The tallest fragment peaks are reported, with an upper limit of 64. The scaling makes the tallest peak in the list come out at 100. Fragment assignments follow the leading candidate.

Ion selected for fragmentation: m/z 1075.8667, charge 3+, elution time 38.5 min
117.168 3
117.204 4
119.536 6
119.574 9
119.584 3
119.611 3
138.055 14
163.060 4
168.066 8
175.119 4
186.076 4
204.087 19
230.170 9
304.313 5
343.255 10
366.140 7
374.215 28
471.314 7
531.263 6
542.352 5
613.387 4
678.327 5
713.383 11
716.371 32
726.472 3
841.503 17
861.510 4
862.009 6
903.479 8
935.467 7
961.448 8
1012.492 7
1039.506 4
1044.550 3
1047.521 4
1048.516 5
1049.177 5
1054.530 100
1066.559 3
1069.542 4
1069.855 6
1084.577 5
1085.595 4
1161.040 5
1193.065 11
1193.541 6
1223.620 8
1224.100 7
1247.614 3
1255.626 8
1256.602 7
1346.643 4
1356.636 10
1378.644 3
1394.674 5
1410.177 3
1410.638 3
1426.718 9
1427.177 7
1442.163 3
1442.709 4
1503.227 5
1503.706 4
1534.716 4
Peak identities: 175.119 [y1]; 230.170 [cleaved tag]; 343.255 [b1]; 374.215 [y4]; 471.314 [b2]; 542.352 [b3]; 613.387 [b4]; 713.383 [b12++]; 716.371 [y8]; 726.472 [b5]; 841.503 [b6]; 935.467 [b16++]; 1012.492 [b18++]; 1054.530 [precursor-CH4SO+++]; 1066.559 [b8-H2O]; 1069.542 [b19++]; 1069.855 [precursor-H2O+++]; 1084.577 [b8]; 1193.065 [y25++]; 1255.626 [b23++]; 1356.636 [y15]; 1410.177 [y30-CH4SO++]; 1442.163 [y30++]
Peptide matches:
1. (tmt)-LQAALDNEAGGRPAM(ox)EPGNGSLDLGGDAAGR [90%]
Mods: a TMT 6/10/11-plex tag on the N-terminus and oxidation on M15; Molecular formula: C129[13C]4H218N41[15N]O49S; Error: +3.1 ppm; Bond coverage: 14 of 30; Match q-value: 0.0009; Taxon: Rattus norvegicus

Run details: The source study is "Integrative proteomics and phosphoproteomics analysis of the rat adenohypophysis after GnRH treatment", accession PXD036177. The analysed material came from Rattus norvegicus. Sample conditions: material: adenohypophysis; multiplexed conditions: negative control and GnRH (gonadorelin) treated. For digestion, trypsin was used. Setup: Q Exactive HF, HCD.